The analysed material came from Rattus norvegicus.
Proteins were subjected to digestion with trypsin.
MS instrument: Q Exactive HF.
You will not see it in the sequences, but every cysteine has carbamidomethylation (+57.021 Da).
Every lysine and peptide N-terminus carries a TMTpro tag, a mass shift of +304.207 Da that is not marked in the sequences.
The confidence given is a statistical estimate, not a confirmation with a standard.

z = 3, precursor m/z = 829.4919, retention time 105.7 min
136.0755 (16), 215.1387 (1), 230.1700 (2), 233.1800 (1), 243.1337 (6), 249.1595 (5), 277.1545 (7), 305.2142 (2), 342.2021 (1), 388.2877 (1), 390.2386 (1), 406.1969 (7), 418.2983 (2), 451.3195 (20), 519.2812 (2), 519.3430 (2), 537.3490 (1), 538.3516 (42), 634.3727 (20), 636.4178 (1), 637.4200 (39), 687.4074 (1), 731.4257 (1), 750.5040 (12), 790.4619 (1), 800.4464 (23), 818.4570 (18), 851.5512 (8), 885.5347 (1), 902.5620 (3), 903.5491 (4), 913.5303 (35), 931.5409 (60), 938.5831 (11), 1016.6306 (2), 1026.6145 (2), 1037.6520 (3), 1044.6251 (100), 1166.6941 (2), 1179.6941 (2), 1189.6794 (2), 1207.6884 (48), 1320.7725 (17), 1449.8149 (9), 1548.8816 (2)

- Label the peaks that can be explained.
  Y immonium 136.08, internal TL 215.14, internal LE 243.13, internal LY-CO 249.16, internal LY 277.15, intact tag 305.21, internal LEV 342.20, internal LLY 390.24, internal YLE 406.20, b1 418.30, y1 451.32, internal LYLE 519.28, b2 519.34, y2 538.35, b3 634.37, y3 637.42, internal PSLLYL 687.41, b4 731.43, y4 750.50, a5 790.46, b5-H2O 800.45, b5 818.46, y5 851.55, a6 903.55, b6-H2O 913.53, b6 931.54, y6 938.58, a7 1016.63, b7-H2O 1026.61, y7 1037.65, b7 1044.63, y8 1166.69, a8 1179.69, b8-H2O 1189.68, b8 1207.69, b9 1320.77, b10 1449.81, b11 1548.88

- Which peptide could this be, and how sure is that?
  LTDPSLLYLEVSTLVSK
Match confidence: secure

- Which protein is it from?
  Exocyst complex component 3 (Exoc3, Q62825), residues 678 to 694.

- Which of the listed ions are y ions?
  y1, y2, y3, y4, y5, y6, y7 and y8.

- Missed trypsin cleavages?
  Missed cleavages: none.